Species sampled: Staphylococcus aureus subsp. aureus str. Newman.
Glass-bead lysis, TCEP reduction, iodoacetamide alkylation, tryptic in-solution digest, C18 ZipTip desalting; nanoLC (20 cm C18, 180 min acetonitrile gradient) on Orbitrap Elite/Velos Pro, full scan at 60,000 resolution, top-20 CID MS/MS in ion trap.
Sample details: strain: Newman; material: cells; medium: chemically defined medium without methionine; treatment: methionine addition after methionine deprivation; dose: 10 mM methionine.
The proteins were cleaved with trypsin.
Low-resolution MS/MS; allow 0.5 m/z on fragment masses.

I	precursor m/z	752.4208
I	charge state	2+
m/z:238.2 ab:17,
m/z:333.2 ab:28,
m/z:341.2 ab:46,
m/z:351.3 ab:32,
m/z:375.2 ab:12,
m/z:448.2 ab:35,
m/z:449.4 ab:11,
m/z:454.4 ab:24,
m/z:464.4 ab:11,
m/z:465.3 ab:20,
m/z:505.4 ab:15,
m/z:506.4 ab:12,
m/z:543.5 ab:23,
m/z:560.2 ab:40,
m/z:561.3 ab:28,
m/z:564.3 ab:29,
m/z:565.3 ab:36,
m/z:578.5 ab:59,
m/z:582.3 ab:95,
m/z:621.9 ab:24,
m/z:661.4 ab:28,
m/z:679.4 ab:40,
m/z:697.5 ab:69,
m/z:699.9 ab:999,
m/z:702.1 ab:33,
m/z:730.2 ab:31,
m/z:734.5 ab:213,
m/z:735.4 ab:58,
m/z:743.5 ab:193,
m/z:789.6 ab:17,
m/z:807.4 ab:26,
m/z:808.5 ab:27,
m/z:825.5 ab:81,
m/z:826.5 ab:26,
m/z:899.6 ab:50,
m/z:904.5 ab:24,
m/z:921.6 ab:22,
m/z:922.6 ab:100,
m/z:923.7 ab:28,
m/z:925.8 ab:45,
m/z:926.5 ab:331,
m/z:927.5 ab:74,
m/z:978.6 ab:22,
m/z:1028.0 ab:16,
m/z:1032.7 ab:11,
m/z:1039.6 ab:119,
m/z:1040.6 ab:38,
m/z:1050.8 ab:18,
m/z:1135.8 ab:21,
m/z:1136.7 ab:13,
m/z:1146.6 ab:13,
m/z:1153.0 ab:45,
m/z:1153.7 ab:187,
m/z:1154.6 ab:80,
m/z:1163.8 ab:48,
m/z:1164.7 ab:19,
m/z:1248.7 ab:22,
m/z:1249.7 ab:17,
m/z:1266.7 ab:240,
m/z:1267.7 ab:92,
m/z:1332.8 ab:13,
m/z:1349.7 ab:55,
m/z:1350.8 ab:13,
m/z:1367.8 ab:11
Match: TK[+8.0142]LNLTQDQLGEK[+8.0142] (99%)
Mods: a heavy SILAC label on K2 and a heavy SILAC label on K13
Precursor mass error: -0.3 ppm
Explained intensity: 56%
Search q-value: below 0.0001
Protein: Phage cI-like repressor (NWMN_0994, A0A0H3K845)
Position in protein: 19-31
Taxon: Staphylococcus aureus
Order not fixed by the main ion series: G11-E12
Fragment ions: 238.2 (b2); 333.2 (b3-H2O); 341.2 (y3); 351.3 (b3); 448.2 (b4-NH3); 454.4 (y4); 465.3 (b4); 564.3 (y5-H2O); 565.3 (y5-NH3); 578.5 (b5); 582.3 (y5); 661.4 (b6-H2O); 697.5 (y6); 702.1 (y12^2); 743.5 (parent-H2O^2); 808.5 (y7-NH3); 825.5 (y7); 826.5 (y7 iso1); 904.5 (b8-H2O); 922.6 (b8); 923.7 (b8 iso1); 926.5 (y8); 927.5 (y8 iso1); 1039.6 (y9); 1040.6 (y9 iso1); 1153.7 (y10); 1154.6 (y10 iso1); 1163.8 (b10); 1164.7 (b10 iso1); 1248.7 (y11-H2O); 1266.7 (y11); 1267.7 (y11 iso1); 1349.7 (b12); 1350.8 (b12 iso1)